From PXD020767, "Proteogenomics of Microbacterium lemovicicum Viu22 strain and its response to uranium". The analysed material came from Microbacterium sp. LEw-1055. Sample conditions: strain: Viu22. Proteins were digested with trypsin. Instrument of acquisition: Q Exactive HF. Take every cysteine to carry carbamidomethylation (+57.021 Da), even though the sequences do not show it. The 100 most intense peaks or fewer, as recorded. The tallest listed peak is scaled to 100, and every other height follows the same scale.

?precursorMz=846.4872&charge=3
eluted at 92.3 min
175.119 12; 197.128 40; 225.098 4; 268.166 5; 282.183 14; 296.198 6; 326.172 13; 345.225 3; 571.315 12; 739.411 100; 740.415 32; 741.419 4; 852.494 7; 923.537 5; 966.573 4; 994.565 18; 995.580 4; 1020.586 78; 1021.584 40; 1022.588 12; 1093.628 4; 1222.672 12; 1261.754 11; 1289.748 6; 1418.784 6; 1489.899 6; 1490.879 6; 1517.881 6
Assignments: {"175.119": "y1", "197.128": "internal-PV", "268.166": "internal-APV", "282.183": "internal-PAI", "296.198": "internal-PVV", "326.172": "b3", "345.225": "y3", "571.315": "y5", "739.411": "y7", "740.415": "y7 isotope", "741.419": "y7 2nd isotope", "852.494": "y8", "923.537": "y9", "1020.586": "y10", "1021.584": "y10 isotope", "1022.588": "y10 2nd isotope", "1222.672": "b12", "1517.881": "b15"}
Rank 1: LDPVTASRPLTAPVVPAIPAPEVAR
Probability correct: 90%
Mods: none | Elemental formula: C115H193N31O33 | Matched intensity: 85% | Backbone bonds with an ion: 9 of 24 | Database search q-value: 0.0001 | Measured neutral mass: 2536.440 Da | Stretches of unproven order: L1-P3, V4-A12, P13-V15, P19-A20, P21-E22, V23-A24